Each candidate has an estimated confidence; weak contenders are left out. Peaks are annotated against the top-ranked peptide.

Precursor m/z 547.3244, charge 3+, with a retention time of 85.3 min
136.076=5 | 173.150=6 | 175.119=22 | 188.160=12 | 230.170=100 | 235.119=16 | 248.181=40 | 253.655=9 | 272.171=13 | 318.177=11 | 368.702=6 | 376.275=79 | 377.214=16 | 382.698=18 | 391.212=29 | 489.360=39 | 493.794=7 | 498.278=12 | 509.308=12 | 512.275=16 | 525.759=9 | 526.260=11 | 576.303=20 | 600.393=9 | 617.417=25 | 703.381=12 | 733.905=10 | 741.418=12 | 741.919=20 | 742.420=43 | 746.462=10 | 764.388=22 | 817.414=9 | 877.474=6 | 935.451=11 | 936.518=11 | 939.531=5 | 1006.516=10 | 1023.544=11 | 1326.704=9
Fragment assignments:
y1: 376.275
y2: 489.360
y3: 617.417
y4: 746.462
b4++: 391.212
b6: 1023.544
b6++: 512.275
b7++: 576.303
y3-NH3: 600.393
b2-NH3++: 253.655
b3-NH3++: 318.177
b4-NH3: 764.388
b4-NH3++: 382.698
b5-NH3: 877.474
b6-NH3: 1006.516
whole tag: 230.170
Suggested sequence: [TMT6plex]-HREELEQLK[TMT6plex] 0.99
Modifications: a TMT 6/10/11-plex tag on the N-terminus and a TMT 6/10/11-plex tag on K9; Elemental formula: C66[13C]8H124N18[15N]2O21; Calculated mass: 1638.9459 Da; Mass error: +3.3 ppm; Cleavages seen: 5 of 8; Protein match: Deubiquitinase OTUD6B (OTUD6B, Q8N6M0); Location: 63-71; Measured neutral mass: 1638.951 Da; Order taken from the database: H1-E4

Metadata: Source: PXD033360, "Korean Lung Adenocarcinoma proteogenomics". The sample was sourced from Homo sapiens. Sample conditions: material: lung tissue; clinical group: never-smoker lung adenocarcinoma without EGFR or ALK alteration; extract: tryptic peptides, high-pH reversed-phase fraction, global proteome; fraction: 4. The protease here was trypsin. Peptides were fragmented with HCD and the spectra were recorded on Q Exactive.